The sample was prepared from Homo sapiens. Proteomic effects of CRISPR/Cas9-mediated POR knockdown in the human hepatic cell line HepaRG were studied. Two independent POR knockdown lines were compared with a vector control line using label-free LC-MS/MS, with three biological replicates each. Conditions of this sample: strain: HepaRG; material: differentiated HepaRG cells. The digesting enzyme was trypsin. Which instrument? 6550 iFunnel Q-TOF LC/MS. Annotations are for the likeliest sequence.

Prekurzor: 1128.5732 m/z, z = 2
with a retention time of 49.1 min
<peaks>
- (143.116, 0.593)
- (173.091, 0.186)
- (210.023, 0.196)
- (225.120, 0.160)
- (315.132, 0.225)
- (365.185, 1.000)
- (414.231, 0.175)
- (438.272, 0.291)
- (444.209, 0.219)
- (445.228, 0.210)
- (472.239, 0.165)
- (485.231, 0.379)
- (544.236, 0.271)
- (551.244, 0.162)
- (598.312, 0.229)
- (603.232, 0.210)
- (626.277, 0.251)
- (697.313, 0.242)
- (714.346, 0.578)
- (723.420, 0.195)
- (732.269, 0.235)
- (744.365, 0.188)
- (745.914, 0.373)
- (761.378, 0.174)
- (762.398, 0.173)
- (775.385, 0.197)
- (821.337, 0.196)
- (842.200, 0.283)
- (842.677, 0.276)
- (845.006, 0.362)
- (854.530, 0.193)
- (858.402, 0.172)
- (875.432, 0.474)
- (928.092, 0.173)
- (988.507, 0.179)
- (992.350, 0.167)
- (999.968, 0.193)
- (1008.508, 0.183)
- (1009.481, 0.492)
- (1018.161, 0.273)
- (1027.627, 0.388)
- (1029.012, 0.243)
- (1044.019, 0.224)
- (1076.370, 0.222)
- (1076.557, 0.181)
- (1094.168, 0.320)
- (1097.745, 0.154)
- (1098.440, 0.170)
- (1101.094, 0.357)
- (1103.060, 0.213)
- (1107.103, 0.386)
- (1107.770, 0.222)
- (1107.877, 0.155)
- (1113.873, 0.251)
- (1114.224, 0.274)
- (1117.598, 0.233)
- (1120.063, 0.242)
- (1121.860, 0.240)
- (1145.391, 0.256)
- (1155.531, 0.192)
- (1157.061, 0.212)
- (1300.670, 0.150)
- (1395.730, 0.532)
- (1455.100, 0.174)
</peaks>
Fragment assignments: 143.116 = a2, 365.185 = y3, 485.231 = b5, 626.277 = b7-NH3, 697.313 = b8-NH3, 714.346 = b8, 744.365 = y7-NH3, 761.378 = y7, 858.402 = y8-NH3, 875.432 = y8, 988.507 = y9, 1120.063 = precursor-NH3 2+, 1155.531 = b11, 1395.730 = y12
Candidate: AVANETGAFFFLINGPEIMSK
Assignment confidence: strong, 90%
Mods: none
Precursor mass error: +1.0 ppm
Protein: Transitional endoplasmic reticulum ATPase (VCP, P55072)
Protein positions: 257-277
Taxon: Homo sapiens
Neutral mass: 2255.132 Da
Residues the ladder does not order: A1-E5, T6-A8, G15-I18, M19-K21